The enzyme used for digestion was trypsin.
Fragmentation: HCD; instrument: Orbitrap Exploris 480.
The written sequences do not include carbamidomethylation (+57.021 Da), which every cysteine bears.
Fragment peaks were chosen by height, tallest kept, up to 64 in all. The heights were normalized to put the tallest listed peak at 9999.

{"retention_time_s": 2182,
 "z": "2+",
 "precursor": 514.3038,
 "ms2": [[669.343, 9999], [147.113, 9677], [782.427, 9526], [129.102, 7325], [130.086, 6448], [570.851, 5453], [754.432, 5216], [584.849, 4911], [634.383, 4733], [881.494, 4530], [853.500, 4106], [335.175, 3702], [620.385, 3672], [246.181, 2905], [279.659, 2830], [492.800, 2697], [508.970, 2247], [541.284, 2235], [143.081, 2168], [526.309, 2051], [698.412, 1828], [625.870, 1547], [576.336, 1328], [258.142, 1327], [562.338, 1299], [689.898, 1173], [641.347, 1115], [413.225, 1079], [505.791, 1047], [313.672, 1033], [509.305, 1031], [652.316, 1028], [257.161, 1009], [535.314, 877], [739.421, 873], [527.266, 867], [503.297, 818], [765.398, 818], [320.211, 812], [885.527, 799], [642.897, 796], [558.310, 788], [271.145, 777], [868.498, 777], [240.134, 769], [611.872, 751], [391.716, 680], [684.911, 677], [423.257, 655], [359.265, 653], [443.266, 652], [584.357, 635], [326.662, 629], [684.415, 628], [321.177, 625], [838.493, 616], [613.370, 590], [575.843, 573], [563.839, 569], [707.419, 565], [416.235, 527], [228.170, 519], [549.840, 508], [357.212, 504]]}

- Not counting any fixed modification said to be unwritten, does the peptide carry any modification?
  Yes, specifically carbamylation on the N-terminus.

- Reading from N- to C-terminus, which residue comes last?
  It is lysine (K).

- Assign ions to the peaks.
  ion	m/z
y1 +K	147.113
y2 +V	246.181
y3 +L	359.265
y7	885.527
y7++	443.266
b1 +[Carbamyl]-V	143.081
b3 +NR	413.225
b4 +Q	541.284
b4++	271.145
b5 +Q	669.343
b5++	335.175
b6 +L	782.427
b6++	391.716
b7 +V	881.494
y1-H2O	129.102
y1-NH3	130.086
y2-H2O	228.170
y7-NH3	868.498
b5-NH3	652.316
b5-NH3++	326.662
b6-NH3	765.398
a5	641.347
a6	754.432
a7	853.500
p-NH3++	505.791
internal RQQL	526.309
internal NRQQ	527.266

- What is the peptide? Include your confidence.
  * [Carbamyl]-VNRQQLVK, probability 0.90

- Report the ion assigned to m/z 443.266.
  The peak at m/z 443.266 is the ion y7++, which here means the last 7 residues (NRQQLVK), charge 2+.

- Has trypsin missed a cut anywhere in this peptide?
  The sequence shows 1: after R3.

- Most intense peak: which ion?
  m/z 669.343 corresponds to b5, i.e. the first 5 residues (VNRQQ), charge 1+.